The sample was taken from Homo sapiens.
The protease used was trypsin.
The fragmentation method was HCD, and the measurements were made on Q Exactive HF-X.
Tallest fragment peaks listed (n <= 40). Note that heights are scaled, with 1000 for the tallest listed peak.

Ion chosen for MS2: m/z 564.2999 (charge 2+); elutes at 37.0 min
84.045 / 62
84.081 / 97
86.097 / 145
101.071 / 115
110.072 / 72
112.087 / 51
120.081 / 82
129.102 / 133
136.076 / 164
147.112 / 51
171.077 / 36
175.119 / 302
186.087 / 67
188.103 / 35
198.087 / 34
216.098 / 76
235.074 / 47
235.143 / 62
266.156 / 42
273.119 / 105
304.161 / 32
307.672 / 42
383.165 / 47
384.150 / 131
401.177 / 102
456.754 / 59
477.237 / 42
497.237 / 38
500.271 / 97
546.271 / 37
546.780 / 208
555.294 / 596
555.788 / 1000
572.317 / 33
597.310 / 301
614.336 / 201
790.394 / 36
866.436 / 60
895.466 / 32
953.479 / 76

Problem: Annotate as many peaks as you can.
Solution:
  175.119 y1 +R
  304.161 y2 +E
  614.336 y5 +PGR
  307.672 y5++
  456.754 y8++ +GQI
  500.271 y9++ +S
  216.098 b2 +QS
  273.119 b3 +G
  401.177 b4 +Q
  953.479 b9
  597.310 y5-NH3
  895.466 y8-NH3
  198.087 b2-H2O
  383.165 b4-H2O
  384.150 b4-NH3
  497.237 b5-NH3
  101.071 a1
  188.103 a2
  555.294 prec-H2O++
  555.788 prec-NH3++
  186.087 int. GQ
  84.045 imm(E-H2O)
  86.097 imm(L/I)
  112.087 imm(R-NH3)

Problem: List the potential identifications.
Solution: QSGQIPGRER (99%)

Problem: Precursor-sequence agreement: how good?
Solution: +0.8 ppm, based on a calculated m/z of 564.2994.

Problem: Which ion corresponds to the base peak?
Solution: Identity of m/z 555.788: prec-NH3++ - the whole peptide after loss of ammonia.

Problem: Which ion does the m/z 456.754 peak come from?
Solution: m/z 456.754: y8++, the last 8 residues (GQIPGRER), charge 2+.